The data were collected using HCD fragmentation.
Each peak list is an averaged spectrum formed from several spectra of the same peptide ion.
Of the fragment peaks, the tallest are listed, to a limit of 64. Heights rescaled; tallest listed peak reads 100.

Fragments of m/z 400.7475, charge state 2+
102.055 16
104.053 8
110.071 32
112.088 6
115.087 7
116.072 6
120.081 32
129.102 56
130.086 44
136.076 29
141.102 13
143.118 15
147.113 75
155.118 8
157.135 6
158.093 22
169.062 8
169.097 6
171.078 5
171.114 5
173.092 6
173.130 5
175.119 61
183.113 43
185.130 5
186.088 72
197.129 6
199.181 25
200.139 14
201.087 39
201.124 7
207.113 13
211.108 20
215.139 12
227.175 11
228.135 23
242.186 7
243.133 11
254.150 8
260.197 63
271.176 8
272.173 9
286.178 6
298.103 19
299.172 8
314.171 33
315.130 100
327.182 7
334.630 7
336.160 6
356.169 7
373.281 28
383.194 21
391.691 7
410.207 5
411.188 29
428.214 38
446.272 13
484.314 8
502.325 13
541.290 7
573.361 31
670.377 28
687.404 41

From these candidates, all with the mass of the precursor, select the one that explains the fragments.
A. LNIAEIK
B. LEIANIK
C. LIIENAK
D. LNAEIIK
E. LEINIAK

D, that is, LNAEIIK.

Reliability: 99%
Peak identities:
102.055  imm. E
129.102  y1-H2O
130.086  y1-NH3
147.113  y1
200.139  a2
211.108  b2-NH3
228.135  b2
242.186  y2-H2O
260.197  y2
271.176  a3
299.172  b3
314.171  int. AEI
315.130  int. NAE
373.281  y3
410.207  b4-H2O
411.188  b4-NH3
428.214  b4
484.314  y4-H2O
502.325  y4
573.361  y5
670.377  y6-NH3
687.404  y6